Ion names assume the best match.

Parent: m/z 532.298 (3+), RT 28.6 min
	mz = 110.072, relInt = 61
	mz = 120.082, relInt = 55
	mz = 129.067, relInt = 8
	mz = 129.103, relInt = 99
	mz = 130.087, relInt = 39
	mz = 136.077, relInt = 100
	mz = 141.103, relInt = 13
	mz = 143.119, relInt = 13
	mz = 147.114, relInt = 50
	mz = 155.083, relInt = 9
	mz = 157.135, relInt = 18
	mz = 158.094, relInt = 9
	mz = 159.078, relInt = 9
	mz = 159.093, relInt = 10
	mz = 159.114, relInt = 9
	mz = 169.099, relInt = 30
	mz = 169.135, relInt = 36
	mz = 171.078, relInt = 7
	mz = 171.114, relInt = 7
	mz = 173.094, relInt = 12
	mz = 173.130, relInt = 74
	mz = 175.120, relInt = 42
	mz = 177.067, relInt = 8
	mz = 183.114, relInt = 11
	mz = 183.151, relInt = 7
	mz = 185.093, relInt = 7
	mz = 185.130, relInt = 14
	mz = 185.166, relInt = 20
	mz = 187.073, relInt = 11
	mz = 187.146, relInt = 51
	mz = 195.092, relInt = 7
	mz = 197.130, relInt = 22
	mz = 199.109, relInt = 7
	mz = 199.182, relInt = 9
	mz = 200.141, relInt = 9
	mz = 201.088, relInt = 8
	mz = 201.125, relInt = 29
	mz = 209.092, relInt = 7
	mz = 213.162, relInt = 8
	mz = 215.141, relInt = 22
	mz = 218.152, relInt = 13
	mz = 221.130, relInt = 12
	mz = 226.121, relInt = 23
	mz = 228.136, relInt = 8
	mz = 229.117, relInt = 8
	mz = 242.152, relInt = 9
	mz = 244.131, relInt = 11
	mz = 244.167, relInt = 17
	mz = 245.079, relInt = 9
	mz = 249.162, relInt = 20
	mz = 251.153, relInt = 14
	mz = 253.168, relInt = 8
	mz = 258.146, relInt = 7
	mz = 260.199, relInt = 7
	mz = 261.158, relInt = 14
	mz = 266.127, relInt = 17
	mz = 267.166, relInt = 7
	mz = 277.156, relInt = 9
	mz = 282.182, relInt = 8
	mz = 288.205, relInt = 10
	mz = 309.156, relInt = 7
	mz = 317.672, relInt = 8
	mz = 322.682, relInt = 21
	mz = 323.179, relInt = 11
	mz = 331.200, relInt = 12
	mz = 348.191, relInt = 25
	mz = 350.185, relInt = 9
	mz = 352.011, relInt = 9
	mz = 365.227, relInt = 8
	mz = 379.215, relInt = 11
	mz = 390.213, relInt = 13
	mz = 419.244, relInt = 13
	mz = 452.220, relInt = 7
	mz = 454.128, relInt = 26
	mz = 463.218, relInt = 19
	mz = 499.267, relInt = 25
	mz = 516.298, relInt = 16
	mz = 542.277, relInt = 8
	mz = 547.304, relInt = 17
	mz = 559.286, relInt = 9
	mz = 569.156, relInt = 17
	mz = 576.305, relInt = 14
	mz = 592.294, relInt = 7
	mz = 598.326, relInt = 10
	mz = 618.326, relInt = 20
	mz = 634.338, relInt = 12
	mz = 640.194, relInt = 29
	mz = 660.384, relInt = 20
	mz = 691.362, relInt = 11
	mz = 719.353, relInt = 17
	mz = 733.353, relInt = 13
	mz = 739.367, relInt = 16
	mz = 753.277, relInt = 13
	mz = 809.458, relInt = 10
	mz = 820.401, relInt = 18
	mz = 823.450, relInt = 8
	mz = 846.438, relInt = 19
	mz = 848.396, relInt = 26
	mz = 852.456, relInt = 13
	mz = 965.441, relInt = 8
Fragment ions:
147.114 y1 +K
261.158 y2 +N
348.191 y3 +S
463.218 y4 +D
576.305 y5 +L
739.367 y6 +Y
852.456 y7 +L
559.286 y9 2+ +HQ
197.130 b2 +VP
365.227 b4 +PA
129.103 y1-H2O
130.087 y1-NH3
244.131 y2-NH3
691.362 y12-NH3 2+
169.135 a2
282.182 int PAI
419.244 int PAIH
516.298 int PPAIH
542.277 int HQLY
547.304 int PAIHQ
660.384 int PAIHQL
110.072 imm(H)
136.077 imm(Y)
Ranking: {"VPPAIHQLYLDSNK": "very strong"}
Modifications: none
Chemical formula: C73H115N19O21
Calculated mass: 1593.8515 Da
Matched intensity: 36%
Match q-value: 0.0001
Protein: Prolargin (Prelp, Q9EQP5)
Protein positions: 235-248
Organism: Rattus norvegicus
Order taken from the database: V1-P2, P3-A4, H6-Q7

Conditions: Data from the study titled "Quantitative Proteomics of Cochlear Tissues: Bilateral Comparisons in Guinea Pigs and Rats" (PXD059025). The study's record names Rattus norvegicus and Cavia porcellus. Peptides were produced with trypsin as the protease. How were the spectra acquired? On Q Exactive, using HCD.